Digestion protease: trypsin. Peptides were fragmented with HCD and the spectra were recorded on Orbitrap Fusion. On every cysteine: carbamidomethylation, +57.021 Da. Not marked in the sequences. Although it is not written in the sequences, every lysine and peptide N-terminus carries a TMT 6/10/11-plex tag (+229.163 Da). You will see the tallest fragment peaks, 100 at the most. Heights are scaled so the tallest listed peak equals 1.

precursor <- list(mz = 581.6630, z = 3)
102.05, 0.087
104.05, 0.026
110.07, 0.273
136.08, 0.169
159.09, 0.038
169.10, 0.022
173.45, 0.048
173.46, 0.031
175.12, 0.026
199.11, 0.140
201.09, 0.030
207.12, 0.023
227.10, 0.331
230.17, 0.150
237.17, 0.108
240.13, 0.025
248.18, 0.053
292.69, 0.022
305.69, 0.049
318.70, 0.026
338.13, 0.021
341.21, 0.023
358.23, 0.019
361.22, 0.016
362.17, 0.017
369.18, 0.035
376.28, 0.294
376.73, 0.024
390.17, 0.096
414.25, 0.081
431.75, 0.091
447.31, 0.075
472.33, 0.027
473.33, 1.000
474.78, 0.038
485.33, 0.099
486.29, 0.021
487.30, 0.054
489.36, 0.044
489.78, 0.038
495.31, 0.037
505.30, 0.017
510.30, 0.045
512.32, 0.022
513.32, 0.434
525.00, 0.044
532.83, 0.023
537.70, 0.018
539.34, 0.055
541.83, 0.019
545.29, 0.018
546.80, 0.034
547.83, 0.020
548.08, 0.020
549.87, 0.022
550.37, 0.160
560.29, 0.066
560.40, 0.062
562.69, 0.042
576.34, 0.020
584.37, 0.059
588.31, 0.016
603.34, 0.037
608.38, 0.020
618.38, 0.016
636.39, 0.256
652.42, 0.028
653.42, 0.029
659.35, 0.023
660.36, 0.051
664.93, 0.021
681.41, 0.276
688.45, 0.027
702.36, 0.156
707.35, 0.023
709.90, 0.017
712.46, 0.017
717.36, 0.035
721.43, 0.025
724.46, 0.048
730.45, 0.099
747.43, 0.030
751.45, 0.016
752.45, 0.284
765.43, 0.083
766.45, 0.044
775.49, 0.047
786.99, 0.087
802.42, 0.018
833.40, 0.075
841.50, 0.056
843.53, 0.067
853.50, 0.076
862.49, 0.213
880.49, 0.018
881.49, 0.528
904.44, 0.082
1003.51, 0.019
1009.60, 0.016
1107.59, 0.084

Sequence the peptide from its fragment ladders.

Converting the precursor at m/z 581.6630 (3+) to neutral mass gives 1741.967 Da.

For the y series, read from the C-terminus and start from water plus a proton (19.018):
y1 376.28: +357.26 = K(+229.16)
y2 473.33: +97.05 = P
y3 636.39: +163.06 = Y
y4 765.43: +129.04 = E
y5 862.49: +97.06 = P
Delta mass, final y ion to intact peptide (MH+): 880.48 = a gap that this step does not resolve

b series, reading in from the N-terminus, initial value a proton (1.007):
b2 414.25: +413.24 = a gap (could be P + S, after taking off the terminal +229.16, in either order)
b3 513.32: +99.07 = V
b5 681.41: +168.09 = a gap (could be A + P, in either order)
b6 752.45: +71.04 = A
b7 881.49: +129.04 = E
b9 1107.59: +226.10 = a gap (could be E + P, in either order)
Delta (MH+ - H2O - last b): 617.37 = a gap that this step does not resolve

Combined: [413.24 Da]V[168.09 Da]AEPEYPK. These steps give only the mass of each gap.

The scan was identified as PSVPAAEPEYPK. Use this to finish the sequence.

[TMT6plex]-PS accounts for the 413.24 gap (calc. 413.248).
PA accounts for the 168.09 gap (calc. 168.090).
The peptide's calculated mass is 1741.966 Da.

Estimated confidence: confident
Peaks accounted for:
102.05  immonium E
136.08  immonium Y
169.10  internal PA
199.11  internal EP-CO
201.09  internal AE
227.10  internal EP
230.17  cleaved tag
237.17  y2++
240.13  internal PAA
318.70  y3++
369.18  internal PAAE
376.28  y1+
390.17  internal PEY
414.25  b2+
431.75  y5++
473.33  y2+
485.33  a3+
495.31  b3-H2O+
513.32  b3+
618.38  y3-H2O+
636.39  y3+
653.42  a5+
681.41  b5+
724.46  a6+
747.43  y4-H2O+
752.45  b6+
765.43  y4+
853.50  a7+
862.49  y5+
881.49  b7+
1107.59  b9+